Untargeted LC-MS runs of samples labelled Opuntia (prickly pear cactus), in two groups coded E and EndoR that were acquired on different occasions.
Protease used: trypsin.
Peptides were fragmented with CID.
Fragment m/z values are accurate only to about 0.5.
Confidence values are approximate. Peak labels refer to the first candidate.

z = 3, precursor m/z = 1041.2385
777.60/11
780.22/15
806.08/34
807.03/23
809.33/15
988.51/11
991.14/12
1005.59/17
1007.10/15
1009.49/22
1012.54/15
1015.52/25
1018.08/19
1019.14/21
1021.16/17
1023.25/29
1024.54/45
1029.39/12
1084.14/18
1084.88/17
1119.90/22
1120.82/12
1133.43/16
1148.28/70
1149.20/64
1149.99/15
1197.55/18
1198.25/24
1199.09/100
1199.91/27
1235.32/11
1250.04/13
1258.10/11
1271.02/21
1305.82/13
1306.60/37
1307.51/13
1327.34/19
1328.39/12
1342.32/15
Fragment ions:
1029.39  y9
777.60  y15 2+
806.08  y16 2+ +G
1084.14  y21 2+
1119.90  y22 2+ +A
1148.28  y23 2+ +G
1199.09  y24 2+ +T
1305.82  y26 2+ +TL
1012.54  y9-NH3
Proposed peptide: IVDLATLTGAC(cam)VIALGPSIAGVFTPHDTLAK
Estimated confidence: 90%
Mods: carbamidomethylation on C11 | Theoretical neutral mass: 3120.6893 Da | Mass error: +1.4 ppm | Bonds covered: 8 of 30 | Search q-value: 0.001